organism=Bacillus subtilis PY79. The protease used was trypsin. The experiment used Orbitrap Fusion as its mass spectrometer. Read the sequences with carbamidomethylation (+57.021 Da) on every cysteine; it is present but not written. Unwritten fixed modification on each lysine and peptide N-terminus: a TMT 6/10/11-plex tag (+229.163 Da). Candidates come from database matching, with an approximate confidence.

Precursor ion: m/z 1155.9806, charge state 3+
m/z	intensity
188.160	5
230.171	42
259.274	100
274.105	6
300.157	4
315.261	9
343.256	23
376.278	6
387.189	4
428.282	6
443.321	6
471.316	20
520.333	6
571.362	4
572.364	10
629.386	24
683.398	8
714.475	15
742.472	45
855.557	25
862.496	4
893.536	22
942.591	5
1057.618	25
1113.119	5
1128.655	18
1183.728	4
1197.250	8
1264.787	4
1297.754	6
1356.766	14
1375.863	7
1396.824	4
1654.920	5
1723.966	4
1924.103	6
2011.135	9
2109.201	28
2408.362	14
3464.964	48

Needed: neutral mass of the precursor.
Take the m/z, subtract 1.00728, multiply what remains by 3, and you get 3464.920 Da.

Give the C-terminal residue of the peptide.
K, lysine.

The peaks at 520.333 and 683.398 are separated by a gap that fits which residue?
The distance between the peaks is 163.065, which fits the residue mass of tyrosine (Y), 163.063.

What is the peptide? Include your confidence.
1) LQTGLISDAIDVSVTGGNVVFTRPIYSGK (confidence 99%)

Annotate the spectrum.
tag ion = 230.17, internal SDA = 274.11, internal DAI = 300.16, a1 = 315.26, b1 = 343.26, y1 = 376.28, internal ISDA = 387.19, a2 = 443.32, b2 = 471.32, y3 = 520.33, b3 = 572.36, b4 = 629.39, y4 = 683.40, a5 = 714.48, b5 = 742.47, b6 = 855.56, y14++ = 862.50, y6 = 893.54, b7 = 942.59, b8 = 1057.62, y19++ = 1113.12, b9 = 1128.66, y9 = 1297.75, b11 = 1356.77, y10 = 1396.82, y16 = 1924.10, y17 = 2011.14

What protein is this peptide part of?
Electron transfer flavoprotein subunit alpha (etfA, P94551), residues 111 to 139.